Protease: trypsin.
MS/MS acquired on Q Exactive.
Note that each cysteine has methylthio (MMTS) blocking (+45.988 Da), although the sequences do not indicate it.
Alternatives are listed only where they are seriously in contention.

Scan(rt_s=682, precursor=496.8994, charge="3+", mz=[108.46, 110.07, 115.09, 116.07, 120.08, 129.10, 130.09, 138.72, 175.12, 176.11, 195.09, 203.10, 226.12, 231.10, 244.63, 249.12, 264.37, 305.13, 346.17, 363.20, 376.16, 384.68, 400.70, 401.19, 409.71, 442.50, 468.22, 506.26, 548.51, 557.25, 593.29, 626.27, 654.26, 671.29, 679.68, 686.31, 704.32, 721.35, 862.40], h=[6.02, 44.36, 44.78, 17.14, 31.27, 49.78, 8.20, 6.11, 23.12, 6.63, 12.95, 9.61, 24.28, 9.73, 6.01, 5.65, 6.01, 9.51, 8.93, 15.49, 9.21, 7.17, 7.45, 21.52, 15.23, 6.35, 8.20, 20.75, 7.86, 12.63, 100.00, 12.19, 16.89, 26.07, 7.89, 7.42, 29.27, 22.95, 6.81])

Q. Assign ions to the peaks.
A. 175.12 is y1, 363.20 is y3, 506.26 is y4, 593.29 is y5, 721.35 is y6, 409.71 is y7++, 249.12 is b2, 557.25 is b5, 671.29 is b6, 384.68 is b7++, 346.17 is y3-NH3, 244.63 is y4-H2O++, 704.32 is y6-NH3, 400.70 is y7-H2O++, 401.19 is y7-NH3++, 654.26 is b6-NH3, 376.16 is b7-NH3++, 195.09 is internal HG, 203.10 is internal SE(me)-CO, 226.12 is internal PQ, 231.10 is internal SE(me), 110.07 is imm. H, 120.08 is imm. F

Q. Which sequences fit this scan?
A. FTHGNNPQSE(me)TSR, probability 0.90

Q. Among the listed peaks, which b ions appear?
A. b2, b5, b6 and b7.

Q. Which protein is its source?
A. LOW QUALITY PROTEIN: apolipophorins-like (LOC103505251, A0A3Q0IJI9), residues 875 to 887.

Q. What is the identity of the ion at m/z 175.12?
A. The ion observed at m/z 175.12 is y1. It represents the last residue (R), charge 1+.